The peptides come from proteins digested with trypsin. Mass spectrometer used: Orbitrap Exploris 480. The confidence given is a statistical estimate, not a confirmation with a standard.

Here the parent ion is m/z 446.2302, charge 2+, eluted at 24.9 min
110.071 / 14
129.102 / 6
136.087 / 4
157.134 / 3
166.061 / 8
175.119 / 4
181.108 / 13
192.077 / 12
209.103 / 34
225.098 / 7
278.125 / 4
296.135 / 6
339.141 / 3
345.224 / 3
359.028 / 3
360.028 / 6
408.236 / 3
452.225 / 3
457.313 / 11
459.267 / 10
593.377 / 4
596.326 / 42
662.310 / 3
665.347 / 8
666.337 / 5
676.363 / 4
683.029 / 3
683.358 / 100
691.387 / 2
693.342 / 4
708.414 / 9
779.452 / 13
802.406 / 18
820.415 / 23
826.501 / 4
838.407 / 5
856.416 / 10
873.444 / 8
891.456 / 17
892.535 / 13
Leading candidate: AHSHNIGR [almost certain, 99%]
Share of listed intensity explained: 70%
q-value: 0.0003
Marked peaks: 175.12 y_1 +R, 345.22 y_3 +IG, 459.27 y_4 +N, 596.33 y_5 +H, 683.36 y_6 +S, 820.42 y_7 +H, 209.10 b_2 +AH, 296.14 b_3 +S, 665.35 y_6-H2O, 666.34 y_6-NH3, 802.41 y_7-H2O, 278.13 b_3-H2O, 181.11 a_2, 891.46 prec, 225.10 internal-HS, 339.14 internal-SHN, 452.23 internal-SHNI, 110.07 Imm-H